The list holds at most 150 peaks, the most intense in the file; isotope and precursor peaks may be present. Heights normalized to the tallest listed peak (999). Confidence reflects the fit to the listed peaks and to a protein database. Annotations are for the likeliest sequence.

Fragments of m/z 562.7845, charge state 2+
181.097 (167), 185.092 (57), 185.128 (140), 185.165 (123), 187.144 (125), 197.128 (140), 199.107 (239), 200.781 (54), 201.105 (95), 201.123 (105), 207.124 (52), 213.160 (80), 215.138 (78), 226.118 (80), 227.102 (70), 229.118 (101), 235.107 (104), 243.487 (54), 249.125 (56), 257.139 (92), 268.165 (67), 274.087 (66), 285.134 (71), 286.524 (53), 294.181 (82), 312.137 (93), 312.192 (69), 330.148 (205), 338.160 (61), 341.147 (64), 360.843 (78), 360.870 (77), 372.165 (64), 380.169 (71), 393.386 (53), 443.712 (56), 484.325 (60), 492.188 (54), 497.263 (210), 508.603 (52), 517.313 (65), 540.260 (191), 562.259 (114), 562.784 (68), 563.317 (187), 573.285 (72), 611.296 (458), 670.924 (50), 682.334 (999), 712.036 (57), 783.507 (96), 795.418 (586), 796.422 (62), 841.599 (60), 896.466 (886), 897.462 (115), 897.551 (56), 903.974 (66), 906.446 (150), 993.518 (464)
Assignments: 682.334 -> y6 | 896.466 -> y8 | 795.418 -> y7 | 993.518 -> y9 | 611.296 -> y5 | 199.107 -> internal PT | 497.263 -> y9++ | 330.148 -> b3 | 540.260 -> y4 | 181.097 -> internal PT-H2O | 185.128 -> internal LA | 197.128 -> internal TL-H2O | 187.144 -> internal TL-CO | 897.462 -> y8 M+1 | 235.107 -> internal SF | 201.105 -> a2 | 312.137 -> b3-H2O | 294.181 -> internal PTL-H2O | 215.138 -> internal TL | 312.192 -> internal PTL | 562.784 -> precursor++ | 796.422 -> y7 M+1
Rank 1: MPTLAAMSFR
Confidence in the match: 0.99
Elemental formula: C49H81N13O13S2
Calculated mass: 1123.5518 Da
Bond coverage: 6 of 9
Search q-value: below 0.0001
Residues whose order the peaks leave open: M7-R10

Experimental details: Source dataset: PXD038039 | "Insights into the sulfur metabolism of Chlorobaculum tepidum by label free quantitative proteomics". The biological material was derived from Chlorobaculum tepidum TLS. Sample conditions: material: whole cell lysate; time: 20 hours post incubation. Protease: trypsin. Peptides were fragmented with HCD.